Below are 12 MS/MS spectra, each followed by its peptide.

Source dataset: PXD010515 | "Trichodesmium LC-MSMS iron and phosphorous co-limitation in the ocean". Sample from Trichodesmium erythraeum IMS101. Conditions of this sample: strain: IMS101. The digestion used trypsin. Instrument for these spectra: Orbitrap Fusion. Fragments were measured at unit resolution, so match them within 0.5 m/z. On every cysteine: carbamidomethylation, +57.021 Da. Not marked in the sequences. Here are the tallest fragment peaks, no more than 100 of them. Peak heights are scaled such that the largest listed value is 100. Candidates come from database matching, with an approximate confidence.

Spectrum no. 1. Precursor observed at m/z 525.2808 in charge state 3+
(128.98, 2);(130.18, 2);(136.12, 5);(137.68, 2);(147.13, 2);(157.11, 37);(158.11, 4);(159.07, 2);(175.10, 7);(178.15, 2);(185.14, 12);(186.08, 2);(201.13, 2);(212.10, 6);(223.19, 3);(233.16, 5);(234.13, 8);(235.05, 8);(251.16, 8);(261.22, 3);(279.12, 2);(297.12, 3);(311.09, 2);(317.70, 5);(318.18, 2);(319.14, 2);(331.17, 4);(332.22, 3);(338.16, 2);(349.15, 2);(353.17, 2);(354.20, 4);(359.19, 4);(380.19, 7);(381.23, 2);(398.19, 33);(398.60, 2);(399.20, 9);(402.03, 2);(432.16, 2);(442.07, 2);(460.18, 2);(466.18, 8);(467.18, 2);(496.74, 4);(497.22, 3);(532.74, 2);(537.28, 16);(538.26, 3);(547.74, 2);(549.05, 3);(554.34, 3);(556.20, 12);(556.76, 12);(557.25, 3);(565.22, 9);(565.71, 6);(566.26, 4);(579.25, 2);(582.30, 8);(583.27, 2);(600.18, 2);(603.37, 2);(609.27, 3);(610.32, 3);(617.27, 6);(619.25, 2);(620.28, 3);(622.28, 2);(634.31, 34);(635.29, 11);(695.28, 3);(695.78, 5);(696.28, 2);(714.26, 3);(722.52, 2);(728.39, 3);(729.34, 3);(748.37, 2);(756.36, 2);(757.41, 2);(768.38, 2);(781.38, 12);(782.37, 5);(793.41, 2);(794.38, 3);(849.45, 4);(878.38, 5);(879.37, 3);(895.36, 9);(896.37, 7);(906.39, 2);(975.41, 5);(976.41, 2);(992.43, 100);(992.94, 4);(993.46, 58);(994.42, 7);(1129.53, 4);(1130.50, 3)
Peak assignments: 175.10: y1, 338.16: y2, 466.18: y3, 537.28: y4, 634.31: y5, 781.38: y6, 895.36: y7, 992.43: y8, 496.74: y8++, 1129.53: y9, 565.22: y9++, 185.14: b2, 582.30: b5, 793.41: b7, 617.27: y5-NH3, 157.11: a2 or y1-H2O, 556.76: y9-NH3++ or y9-H2O++, 136.12: imm(Y), 467.18: y3 M+1, 538.26: y4 M+1, 583.27: b5 M+1, 635.29: y5 M+1, 782.37: y6 M+1, 1130.50: y9 M+1
Interpretation: ALFLHPNFPAQYR
Confidence: very high, 99%
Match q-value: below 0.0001

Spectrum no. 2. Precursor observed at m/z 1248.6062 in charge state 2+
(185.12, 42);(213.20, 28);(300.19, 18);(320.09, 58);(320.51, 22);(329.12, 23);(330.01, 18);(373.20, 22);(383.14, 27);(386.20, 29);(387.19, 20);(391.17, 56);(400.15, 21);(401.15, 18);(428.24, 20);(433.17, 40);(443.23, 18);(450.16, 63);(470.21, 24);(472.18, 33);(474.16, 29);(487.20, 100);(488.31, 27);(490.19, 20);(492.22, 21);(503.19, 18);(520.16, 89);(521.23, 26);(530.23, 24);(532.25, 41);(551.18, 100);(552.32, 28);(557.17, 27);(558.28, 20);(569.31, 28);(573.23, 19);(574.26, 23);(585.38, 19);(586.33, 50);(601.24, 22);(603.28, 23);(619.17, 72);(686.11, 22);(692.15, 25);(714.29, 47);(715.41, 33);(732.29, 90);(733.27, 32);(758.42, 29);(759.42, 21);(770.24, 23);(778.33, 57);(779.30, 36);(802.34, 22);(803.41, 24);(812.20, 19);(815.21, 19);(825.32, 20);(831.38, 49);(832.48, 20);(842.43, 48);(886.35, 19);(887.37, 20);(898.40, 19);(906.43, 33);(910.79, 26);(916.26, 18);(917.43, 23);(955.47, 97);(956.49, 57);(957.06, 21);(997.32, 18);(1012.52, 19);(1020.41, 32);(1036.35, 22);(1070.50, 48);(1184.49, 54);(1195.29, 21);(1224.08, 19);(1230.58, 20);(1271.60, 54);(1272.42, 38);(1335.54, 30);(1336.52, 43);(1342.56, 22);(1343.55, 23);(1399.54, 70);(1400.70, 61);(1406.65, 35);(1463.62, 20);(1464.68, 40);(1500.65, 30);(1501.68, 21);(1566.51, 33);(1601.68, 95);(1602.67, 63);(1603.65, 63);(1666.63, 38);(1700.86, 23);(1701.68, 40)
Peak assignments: 450.16: y4, 551.18: y5, 778.33: y7, 906.43: y8, 1335.54: y12, 1406.65: y13, 1463.62: y14, 213.20: b2, 532.25: b5, 603.28: b6, 732.29: b7, 831.38: b8, 714.29: b7-H2O, 1700.86: b17-H2O, 185.12: a2, 803.41: a8, 1230.58: b13-H2O or y11-H2O, 552.32: y5 M+1, 733.27: b7 M+1, 779.30: y7 M+1, 832.48: b8 M+1
Interpretation: VIFGDAEVTTGASNDLQQVTGM(ox)AR
Confidence: very high, 99%
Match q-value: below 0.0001

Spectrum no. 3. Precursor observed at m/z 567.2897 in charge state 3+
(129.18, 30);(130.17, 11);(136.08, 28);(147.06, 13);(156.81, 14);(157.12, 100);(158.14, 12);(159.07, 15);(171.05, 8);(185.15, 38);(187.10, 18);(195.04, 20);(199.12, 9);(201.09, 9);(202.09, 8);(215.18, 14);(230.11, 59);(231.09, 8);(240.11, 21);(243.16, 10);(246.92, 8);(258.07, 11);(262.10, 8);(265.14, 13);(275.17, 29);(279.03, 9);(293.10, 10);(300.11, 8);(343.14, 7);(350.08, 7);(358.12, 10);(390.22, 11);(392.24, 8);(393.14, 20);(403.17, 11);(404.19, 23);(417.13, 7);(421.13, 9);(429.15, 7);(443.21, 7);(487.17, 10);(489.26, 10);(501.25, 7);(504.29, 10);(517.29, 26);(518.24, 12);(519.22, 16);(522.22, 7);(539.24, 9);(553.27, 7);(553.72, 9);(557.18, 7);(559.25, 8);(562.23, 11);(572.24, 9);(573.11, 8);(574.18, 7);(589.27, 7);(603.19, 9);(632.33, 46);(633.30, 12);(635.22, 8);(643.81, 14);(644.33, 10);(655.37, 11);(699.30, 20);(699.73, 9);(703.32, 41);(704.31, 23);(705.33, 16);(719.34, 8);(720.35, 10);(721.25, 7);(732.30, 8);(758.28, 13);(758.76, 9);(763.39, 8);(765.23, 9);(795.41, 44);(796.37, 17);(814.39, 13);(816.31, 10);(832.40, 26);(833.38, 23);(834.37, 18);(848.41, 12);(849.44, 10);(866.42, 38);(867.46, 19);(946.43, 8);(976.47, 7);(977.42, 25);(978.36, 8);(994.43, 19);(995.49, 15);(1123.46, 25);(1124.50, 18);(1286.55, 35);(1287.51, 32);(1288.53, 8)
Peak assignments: 147.06: y1, 275.17: y2, 404.19: y3, 517.29: y4, 632.33: y5, 795.41: y6, 866.42: y7, 994.43: y8, 1123.46: y9, 562.23: y9++, 1286.55: y10, 643.81: y10++, 758.28: y12++, 185.15: b2, 848.41: y7-H2O, 976.47: y8-H2O, 977.42: y8-NH3, 553.27: y9-H2O++, 559.25: b5-H2O, 816.31: b7-H2O, 157.12: a2, 258.07: a3 or y2-NH3, 136.08: imm(Y), 518.24: y4 M+1, 633.30: y5 M+1, 796.37: y6 M+1, 867.46: y7 M+1, 978.36: y8-NH3 M+1, 995.49: y8 M+1, 1124.50: y9 M+1, 1287.51: y10 M+1
Interpretation: AITQYEQAYDLEKK
Confidence: very high, 99%
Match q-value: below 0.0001

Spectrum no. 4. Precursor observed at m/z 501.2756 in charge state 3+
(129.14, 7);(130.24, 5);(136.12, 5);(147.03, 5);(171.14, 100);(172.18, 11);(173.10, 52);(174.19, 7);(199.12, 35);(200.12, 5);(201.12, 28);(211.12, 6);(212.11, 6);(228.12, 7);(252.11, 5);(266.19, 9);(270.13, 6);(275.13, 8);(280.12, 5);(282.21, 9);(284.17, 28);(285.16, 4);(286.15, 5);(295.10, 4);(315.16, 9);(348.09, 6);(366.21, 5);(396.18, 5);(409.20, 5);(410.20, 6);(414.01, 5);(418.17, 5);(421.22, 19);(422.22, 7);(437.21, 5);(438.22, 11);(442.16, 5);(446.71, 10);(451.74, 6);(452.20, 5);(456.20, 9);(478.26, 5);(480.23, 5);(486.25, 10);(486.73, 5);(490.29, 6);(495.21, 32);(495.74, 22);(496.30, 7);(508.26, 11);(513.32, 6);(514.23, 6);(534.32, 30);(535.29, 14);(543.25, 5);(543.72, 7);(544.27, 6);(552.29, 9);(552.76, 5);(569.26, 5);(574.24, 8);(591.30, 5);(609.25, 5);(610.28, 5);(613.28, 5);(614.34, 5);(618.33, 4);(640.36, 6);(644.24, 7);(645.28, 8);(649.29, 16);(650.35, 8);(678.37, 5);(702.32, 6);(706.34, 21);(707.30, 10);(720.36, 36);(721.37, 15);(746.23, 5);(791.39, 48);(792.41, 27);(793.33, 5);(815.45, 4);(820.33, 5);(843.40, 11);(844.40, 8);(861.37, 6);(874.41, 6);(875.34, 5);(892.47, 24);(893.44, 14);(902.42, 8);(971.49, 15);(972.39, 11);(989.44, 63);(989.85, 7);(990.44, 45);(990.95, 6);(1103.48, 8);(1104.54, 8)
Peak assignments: 147.03: y1, 284.17: y2, 421.22: y3, 534.32: y4, 649.29: y5, 720.36: y6, 791.39: y7, 396.18: y7++, 892.47: y8, 446.71: y8++, 989.44: y9, 1103.48: y10, 552.29: y10++, 199.12: b2, 286.15: b3, 513.32: b5, 678.37: b13++, 266.19: y2-H2O, 971.49: y9-H2O, 486.25: y9-H2O++, 171.14: a2, 438.22: y8-NH3++ or y8-H2O++, 422.22: y3 M+1, 535.29: y4 M+1, 650.35: y5 M+1, 721.37: y6 M+1, 792.41: y7 M+1, 893.44: y8 M+1, 972.39: y9-H2O M+1
Interpretation: VVSLNPTAADLHHK
Confidence: very high, 99%
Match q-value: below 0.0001

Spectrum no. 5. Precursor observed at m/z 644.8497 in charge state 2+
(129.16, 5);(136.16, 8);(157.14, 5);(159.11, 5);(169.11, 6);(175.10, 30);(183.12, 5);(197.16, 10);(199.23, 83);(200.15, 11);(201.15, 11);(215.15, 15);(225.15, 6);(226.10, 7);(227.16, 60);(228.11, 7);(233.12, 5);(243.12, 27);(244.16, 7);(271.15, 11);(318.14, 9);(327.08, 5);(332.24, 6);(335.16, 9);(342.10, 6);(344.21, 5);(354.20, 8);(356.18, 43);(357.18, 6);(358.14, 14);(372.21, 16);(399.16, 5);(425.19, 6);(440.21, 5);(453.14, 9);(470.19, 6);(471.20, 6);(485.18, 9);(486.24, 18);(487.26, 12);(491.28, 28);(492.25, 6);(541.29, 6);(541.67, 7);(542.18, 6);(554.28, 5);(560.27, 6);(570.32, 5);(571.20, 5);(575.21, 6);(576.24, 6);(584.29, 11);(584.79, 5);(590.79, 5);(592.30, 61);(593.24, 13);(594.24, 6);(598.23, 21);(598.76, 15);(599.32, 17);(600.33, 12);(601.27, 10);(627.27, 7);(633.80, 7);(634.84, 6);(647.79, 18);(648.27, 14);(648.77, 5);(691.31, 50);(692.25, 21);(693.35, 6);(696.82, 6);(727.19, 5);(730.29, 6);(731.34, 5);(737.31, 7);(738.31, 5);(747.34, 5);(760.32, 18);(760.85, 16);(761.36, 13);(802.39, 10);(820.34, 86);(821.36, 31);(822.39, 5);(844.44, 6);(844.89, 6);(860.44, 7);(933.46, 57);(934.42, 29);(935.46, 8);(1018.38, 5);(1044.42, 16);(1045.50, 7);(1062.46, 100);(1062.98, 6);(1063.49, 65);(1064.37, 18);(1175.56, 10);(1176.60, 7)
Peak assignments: 175.10: y1, 335.16: y2, 491.28: y4, 592.30: y5, 691.31: y6, 820.34: y7, 933.46: y8, 1062.46: y9, 1175.56: y10, 227.16: b2, 356.18: b3, 598.23: b5, 157.14: y1-H2O, 318.14: y2-NH3, 575.21: y5-NH3, 802.39: y7-H2O, 199.23: a2, 570.32: a5, 357.18: b3 M+1, 492.25: y4 M+1, 593.24: y5 M+1, 692.25: y6 M+1, 821.36: y7 M+1, 934.42: y8 M+1, 1176.60: y10 M+1
Interpretation: IIEIEVTGVCR
Confidence: very high, 99%
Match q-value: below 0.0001

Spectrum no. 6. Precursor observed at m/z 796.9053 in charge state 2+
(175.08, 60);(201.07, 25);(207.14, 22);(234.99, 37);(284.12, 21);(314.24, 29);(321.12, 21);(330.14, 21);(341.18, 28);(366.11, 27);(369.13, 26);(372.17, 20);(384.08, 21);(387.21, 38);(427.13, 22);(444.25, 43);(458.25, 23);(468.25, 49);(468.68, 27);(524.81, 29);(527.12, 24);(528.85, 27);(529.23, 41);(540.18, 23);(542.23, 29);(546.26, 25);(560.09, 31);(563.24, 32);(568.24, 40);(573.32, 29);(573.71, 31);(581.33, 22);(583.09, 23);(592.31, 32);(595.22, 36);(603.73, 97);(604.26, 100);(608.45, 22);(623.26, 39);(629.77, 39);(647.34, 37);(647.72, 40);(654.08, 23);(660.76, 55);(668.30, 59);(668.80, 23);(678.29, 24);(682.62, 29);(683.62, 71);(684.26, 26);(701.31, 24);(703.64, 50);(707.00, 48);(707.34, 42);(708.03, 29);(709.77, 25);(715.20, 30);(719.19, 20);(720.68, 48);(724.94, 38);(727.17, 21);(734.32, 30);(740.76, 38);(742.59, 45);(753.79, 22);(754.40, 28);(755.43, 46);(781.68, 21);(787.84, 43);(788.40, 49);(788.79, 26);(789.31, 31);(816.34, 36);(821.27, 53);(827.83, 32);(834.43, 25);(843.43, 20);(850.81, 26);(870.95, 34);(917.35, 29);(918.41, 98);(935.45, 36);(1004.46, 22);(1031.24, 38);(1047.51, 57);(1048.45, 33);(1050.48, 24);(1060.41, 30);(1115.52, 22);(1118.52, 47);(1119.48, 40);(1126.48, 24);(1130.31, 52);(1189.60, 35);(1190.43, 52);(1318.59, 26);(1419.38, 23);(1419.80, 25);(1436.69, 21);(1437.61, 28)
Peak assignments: 175.08: y1, 444.25: y3, 573.32: y4, 701.31: y5, 935.45: y7, 468.25: y7++, 568.24: y9++, 603.73: y10++, 668.30: y11++, 724.94: y12++, 387.21: b4, 458.25: b5, 529.23: b6, 821.27: b8, 314.24: y2-NH3, 684.26: y5-NH3, 754.40: y6-H2O, 1318.59: y11-NH3, 369.13: b4-H2O, 787.84: p-H2O++
Interpretation: SGIEAAEYAQELRR
Confidence: very high, 99%
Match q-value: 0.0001

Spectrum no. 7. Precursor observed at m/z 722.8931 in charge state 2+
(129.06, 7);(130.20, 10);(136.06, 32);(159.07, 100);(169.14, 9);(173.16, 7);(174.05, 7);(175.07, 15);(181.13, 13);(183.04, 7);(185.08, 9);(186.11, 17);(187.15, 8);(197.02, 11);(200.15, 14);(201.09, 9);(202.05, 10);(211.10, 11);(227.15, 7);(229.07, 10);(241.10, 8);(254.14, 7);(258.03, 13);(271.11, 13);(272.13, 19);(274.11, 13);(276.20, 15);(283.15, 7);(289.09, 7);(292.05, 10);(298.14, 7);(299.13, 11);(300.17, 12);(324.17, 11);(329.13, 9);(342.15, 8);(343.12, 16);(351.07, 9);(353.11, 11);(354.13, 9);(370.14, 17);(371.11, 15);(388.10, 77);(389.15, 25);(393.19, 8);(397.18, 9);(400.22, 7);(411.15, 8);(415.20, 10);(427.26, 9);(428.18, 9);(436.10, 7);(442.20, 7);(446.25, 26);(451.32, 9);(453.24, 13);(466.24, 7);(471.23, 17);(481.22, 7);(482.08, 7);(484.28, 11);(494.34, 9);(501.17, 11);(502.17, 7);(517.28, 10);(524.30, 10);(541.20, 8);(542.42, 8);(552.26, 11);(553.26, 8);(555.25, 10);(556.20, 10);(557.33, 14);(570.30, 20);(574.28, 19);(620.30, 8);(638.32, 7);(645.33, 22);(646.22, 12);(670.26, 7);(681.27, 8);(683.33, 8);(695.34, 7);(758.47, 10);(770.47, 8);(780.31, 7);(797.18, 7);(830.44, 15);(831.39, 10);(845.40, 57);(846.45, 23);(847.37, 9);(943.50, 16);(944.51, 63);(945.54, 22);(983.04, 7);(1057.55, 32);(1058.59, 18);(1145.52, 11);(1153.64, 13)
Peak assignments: 276.20: y2, 446.25: y4, 574.28: y5, 645.33: y6, 758.47: y7, 845.40: y8, 944.51: y9, 1057.55: y10, 202.05: b2, 388.10: b3, 501.17: b4, 129.06: y1-H2O, 428.18: y4-H2O, 185.08: b2-NH3, 370.14: b3-H2O, 484.28: b4-NH3, 670.26: b6-NH3, 159.07: imm(W), 389.15: b3 M+1, 646.22: y6 M+1, 846.45: y8 M+1, 945.54: y9 M+1, 1058.59: y10 M+1
Interpretation: NSWIVSLAQAVEK
Confidence: very high, 99%
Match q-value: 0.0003

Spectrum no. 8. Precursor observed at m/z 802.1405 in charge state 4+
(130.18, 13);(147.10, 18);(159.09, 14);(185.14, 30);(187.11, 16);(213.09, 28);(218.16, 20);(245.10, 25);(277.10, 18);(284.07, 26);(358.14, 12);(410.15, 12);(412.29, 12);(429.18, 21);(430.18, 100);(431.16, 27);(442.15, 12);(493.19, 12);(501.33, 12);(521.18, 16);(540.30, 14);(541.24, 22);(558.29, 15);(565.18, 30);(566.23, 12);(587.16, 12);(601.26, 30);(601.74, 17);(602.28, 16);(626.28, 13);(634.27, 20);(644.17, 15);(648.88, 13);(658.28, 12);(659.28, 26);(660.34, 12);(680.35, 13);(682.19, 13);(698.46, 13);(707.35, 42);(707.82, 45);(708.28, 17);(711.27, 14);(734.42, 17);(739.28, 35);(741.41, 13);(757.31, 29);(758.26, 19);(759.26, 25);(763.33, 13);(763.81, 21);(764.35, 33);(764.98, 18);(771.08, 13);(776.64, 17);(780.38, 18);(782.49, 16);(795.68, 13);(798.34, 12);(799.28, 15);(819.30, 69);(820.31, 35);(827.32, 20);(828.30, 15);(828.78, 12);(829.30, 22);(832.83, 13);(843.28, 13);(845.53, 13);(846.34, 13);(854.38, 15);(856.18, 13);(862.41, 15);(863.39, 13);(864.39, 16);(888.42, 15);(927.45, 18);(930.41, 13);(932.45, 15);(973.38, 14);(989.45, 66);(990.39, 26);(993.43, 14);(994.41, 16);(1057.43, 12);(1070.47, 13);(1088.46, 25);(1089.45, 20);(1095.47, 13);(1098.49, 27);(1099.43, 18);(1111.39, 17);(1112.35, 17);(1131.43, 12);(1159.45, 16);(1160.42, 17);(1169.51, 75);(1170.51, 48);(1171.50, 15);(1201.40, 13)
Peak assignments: 147.10: y1, 218.16: y2, 430.18: y4, 558.29: y5, 659.28: y6, 819.30: y7, 932.45: y8, 989.45: y9, 1088.46: y10, 213.09: b2, 854.38: b8, 1098.49: b10, 1169.51: b11, 707.82: b13++, 764.35: b14++, 845.53: b15++, 930.41: b17++, 680.35: b7-H2O, 185.14: a2, 541.24: y5-NH3 or a6, 1070.47: y10-H2O or a10, 431.16: y4 M+1, 660.34: y6 M+1, 820.31: y7 M+1, 990.39: y9 M+1, 1089.45: y10 M+1, 1099.43: b10 M+1, 1170.51: b11 M+1
Interpretation: IVIGEGERDEAPM(ox)LYIGEEVGICTQPDAK
Confidence: very high, 99%
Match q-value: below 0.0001

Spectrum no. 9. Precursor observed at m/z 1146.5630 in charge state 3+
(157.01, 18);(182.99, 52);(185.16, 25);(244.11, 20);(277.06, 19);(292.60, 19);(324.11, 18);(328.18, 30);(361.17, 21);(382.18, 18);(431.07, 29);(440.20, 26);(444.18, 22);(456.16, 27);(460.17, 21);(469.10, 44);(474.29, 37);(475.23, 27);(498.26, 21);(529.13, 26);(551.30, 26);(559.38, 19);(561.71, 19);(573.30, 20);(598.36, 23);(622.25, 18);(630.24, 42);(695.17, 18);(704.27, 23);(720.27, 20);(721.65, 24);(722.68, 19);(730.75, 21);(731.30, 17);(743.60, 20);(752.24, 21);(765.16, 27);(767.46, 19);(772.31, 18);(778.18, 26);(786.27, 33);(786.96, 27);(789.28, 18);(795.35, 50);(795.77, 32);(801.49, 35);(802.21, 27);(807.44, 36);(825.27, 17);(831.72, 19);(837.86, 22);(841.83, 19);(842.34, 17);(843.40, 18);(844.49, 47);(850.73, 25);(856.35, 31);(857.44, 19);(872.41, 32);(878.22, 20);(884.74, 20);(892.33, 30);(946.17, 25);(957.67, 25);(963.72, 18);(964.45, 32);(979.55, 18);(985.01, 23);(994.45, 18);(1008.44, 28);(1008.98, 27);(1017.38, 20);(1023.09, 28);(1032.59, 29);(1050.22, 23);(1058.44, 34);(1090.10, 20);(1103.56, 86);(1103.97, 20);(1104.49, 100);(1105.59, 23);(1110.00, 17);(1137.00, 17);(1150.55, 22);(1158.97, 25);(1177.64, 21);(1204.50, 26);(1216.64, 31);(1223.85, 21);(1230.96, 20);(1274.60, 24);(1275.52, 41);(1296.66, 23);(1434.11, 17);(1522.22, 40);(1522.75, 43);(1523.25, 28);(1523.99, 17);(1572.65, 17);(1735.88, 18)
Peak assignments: 361.17: y3, 474.29: y4, 573.30: y5, 801.49: y7, 872.41: y8, 1032.59: y9, 1103.56: y10, 1216.64: y11, 1735.88: y15, 795.77: b14++, 182.99: b2-NH3, 622.25: b6-NH3, 1572.65: b14-NH3, 1158.97: y20++ or b20-H2O++, 1274.60: y22++ or b22-H2O++
Interpretation: QADPNLDHETPIEELFEDQLACADLVLLTK
Confidence: high, 90%
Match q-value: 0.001

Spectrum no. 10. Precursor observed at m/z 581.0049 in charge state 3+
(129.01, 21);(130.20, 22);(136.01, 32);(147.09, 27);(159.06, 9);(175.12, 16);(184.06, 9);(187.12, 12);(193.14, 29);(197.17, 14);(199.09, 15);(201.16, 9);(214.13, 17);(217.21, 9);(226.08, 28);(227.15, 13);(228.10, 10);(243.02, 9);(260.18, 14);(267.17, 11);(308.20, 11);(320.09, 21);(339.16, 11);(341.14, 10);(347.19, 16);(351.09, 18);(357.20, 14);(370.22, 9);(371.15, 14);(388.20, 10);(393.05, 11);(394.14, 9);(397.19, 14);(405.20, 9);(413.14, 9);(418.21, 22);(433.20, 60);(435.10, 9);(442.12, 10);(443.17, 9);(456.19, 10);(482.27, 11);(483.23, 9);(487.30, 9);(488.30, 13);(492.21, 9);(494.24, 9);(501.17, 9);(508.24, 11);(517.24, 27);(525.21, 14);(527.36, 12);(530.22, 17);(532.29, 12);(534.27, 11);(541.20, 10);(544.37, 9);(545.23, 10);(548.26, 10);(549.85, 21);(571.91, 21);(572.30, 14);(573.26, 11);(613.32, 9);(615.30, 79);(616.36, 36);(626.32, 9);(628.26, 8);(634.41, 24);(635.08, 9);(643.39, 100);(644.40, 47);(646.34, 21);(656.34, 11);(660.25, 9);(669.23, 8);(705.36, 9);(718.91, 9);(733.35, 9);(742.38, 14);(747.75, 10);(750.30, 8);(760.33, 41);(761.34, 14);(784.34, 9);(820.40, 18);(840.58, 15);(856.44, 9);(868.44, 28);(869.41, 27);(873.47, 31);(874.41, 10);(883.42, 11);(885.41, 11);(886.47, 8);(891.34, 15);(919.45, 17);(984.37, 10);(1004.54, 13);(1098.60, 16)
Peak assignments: 147.09: y1, 260.18: y2, 347.19: y3, 418.21: y4, 517.24: y5, 646.34: y6, 760.33: y7, 873.47: y8, 501.17: y9++, 1098.60: y10, 549.85: y10++, 320.09: b2, 433.20: b3, 217.21: b3++, 530.22: b4, 643.39: b5, 868.44: b7, 548.26: b9++, 129.01: y1-H2O, 626.32: b5-NH3, 405.20: a3, 615.30: a5, 136.01: imm(Y), 644.40: b5 M+1, 761.34: y7 M+1, 874.41: y8 M+1
Interpretation: YRIPIPQLNEVASIK
Confidence: very high, 99%
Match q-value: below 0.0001

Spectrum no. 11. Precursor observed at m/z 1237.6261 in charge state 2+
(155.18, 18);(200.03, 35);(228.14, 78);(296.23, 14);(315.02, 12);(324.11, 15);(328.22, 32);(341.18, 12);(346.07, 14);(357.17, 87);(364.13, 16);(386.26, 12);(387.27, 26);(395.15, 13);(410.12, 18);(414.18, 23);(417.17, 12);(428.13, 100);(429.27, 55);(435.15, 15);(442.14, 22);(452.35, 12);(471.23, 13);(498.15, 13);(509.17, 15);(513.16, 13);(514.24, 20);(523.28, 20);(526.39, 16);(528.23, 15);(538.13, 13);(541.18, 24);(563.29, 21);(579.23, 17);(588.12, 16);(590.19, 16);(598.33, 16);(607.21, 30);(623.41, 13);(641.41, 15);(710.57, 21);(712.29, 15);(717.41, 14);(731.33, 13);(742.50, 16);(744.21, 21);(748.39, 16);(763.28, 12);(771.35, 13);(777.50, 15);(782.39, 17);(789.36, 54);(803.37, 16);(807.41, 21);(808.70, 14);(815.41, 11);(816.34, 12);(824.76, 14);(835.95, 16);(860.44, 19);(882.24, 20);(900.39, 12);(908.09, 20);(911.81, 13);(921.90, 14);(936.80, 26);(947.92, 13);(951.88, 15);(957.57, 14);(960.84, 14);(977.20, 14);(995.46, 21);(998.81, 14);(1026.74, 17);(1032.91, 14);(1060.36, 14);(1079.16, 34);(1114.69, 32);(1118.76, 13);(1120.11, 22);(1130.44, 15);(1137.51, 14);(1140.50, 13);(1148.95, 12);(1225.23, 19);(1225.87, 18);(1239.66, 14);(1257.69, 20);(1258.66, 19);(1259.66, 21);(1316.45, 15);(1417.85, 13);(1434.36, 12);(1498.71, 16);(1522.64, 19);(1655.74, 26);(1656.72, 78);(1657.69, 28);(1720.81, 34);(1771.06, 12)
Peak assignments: 387.27: y3, 717.41: y6, 816.34: y7, 860.44: y15++, 228.14: b2, 357.17: b3, 428.13: b4, 541.18: b5, 410.12: b4-H2O, 523.28: b5-H2O, 623.41: b6-NH3, 200.03: a2
Interpretation: NLEAIVDPTTVTM(ox)EQVESNIVR
Confidence: high, 90%
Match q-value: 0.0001

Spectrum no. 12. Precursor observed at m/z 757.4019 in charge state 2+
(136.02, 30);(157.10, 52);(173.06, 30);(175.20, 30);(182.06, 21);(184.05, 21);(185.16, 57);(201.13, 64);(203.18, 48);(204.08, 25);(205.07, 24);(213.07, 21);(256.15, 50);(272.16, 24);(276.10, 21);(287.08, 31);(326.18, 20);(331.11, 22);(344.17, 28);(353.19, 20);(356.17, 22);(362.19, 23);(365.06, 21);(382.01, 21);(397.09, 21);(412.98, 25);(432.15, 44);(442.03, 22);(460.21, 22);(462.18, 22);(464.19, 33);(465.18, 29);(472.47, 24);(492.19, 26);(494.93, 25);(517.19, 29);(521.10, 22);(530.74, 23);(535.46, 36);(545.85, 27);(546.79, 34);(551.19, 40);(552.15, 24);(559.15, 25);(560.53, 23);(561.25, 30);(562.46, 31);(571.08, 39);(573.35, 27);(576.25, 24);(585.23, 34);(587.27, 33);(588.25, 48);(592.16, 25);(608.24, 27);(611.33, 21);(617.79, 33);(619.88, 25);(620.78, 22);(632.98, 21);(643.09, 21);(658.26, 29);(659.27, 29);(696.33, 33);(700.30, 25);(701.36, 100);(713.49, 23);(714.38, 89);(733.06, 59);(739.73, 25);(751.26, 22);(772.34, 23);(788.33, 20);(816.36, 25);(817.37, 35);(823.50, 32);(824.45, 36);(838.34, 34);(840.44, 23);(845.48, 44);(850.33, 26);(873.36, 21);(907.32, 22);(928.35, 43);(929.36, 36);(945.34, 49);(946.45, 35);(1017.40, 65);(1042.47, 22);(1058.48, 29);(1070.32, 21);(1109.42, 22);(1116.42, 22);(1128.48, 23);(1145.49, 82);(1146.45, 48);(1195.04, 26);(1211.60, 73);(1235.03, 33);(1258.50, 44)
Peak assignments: 175.20: y1, 588.25: y5, 817.37: y7, 945.34: y8, 1058.48: y9, 1145.49: y10, 573.35: y10++, 1258.50: y11, 185.16: b2, 256.15: b3, 1128.48: y10-NH3, 157.10: a2, 946.45: y8 M+1, 1146.45: y10 M+1
Interpretation: ALAISLQNDNAEVR
Confidence: very high, 99%
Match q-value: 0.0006